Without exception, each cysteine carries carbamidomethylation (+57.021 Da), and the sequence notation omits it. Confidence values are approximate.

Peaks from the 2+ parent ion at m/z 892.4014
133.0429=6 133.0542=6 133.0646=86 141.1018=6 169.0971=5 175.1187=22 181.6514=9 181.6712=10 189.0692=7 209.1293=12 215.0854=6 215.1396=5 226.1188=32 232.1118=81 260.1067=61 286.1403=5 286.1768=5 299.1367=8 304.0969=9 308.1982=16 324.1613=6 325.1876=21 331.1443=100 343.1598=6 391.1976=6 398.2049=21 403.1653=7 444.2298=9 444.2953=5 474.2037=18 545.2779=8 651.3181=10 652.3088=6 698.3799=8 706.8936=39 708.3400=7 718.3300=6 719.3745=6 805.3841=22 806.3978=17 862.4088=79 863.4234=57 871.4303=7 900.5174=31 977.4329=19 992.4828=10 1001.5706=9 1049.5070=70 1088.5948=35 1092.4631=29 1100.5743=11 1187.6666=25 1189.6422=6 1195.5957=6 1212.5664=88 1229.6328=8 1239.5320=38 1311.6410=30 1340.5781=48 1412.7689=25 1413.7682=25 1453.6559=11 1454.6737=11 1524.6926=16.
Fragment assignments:
a1: 133.04
y1: 175.12
internal-LT: 215.14
a2: 232.11
b2: 260.11
internal-ALT: 286.18
b3: 331.14
y3: 391.20
b4: 444.23
b5: 545.28
y5: 651.32
y6: 708.34
y13-18^2+: 718.33
y7: 805.38
y8: 862.41
y9: 977.43
y10: 1092.46
y11: 1239.53
y12: 1340.58
y13: 1453.66
y14: 1524.69
Assignment: CVALTFDDGPGPYTDR
ID confidence: 99%
Mods: only the fixed ones; Molecular formula: C77H114N20O27S; Calculated monoisotopic mass: 1782.7883 Da; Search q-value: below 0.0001; Taxon: Mycobacterium tuberculosis
Likely also present: VADGMVYGEGSSGMGVLR [z=2] - b3 286.14, b4 343.16, y4 444.30, b5 474.20, y10 992.48, y11 1049.51, y12 1212.57, y13 1311.64

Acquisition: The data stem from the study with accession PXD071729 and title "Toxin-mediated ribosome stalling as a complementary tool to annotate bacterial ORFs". Organism(s): Mycobacterium tuberculosis H37Rv. Peptides were generated by digestion with trypsin. For these measurements the instrument was Orbitrap Eclipse.